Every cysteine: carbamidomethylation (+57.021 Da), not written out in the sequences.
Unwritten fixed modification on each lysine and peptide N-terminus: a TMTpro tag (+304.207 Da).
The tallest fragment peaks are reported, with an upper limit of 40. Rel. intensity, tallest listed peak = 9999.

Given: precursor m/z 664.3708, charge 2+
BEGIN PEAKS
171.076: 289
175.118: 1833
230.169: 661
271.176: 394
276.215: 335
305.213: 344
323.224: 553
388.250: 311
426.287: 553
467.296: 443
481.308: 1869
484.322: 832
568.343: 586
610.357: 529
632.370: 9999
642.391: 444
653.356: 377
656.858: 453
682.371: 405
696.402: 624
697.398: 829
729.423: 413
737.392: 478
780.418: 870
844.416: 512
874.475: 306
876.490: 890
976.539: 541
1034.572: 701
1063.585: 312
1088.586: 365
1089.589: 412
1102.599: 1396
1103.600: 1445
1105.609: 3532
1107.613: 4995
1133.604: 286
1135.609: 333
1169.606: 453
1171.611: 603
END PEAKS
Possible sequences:
1. M(ox)FSGTPVIR - very high, 99%
Modified residues: oxidation on M1
Calculated mass: 1326.7290 Da
Mass error: -1.5 ppm
Matched intensity: 44%
Cleavages seen: 5 of 8
Organism: Homo sapiens
Order not fixed by the main ion series: G4-T5, P6-I8
Labelled peaks:
BEGIN PEAKS
171.076: 289 <?>
175.118: 1833 <y1>
230.169: 661 <?>
271.176: 394 <y2-NH3>
276.215: 335 <?>
305.213: 344 <tag ion>
323.224: 553 <?>
388.250: 311 <?>
426.287: 553 <?>
467.296: 443 <y4-NH3>
481.308: 1869 <?>
484.322: 832 <y4>
568.343: 586 <y5-NH3>
610.357: 529 <?>
632.370: 9999 <prec-CH4SO²⁺>
642.391: 444 <y6>
653.356: 377 <?>
656.858: 453 <?>
682.371: 405 <?>
696.402: 624 <?>
697.398: 829 <?>
729.423: 413 <y7>
737.392: 478 <?>
780.418: 870 <b5-CH4SO>
844.416: 512 <b5>
874.475: 306 <?>
876.490: 890 <y8>
976.539: 541 <b7-CH4SO>
1034.572: 701 <?>
1063.585: 312 <?>
1088.586: 365 <?>
1089.589: 412 <?>
1102.599: 1396 <?>
1103.600: 1445 <?>
1105.609: 3532 <?>
1107.613: 4995 <?>
1133.604: 286 <?>
1135.609: 333 <b8-H2O>
1169.606: 453 <?>
1171.611: 603 <?>
END PEAKS

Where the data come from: The sample material stems from Homo sapiens. Digestion was done with trypsin. Instrument = Orbitrap Exploris 480; fragmentation = HCD.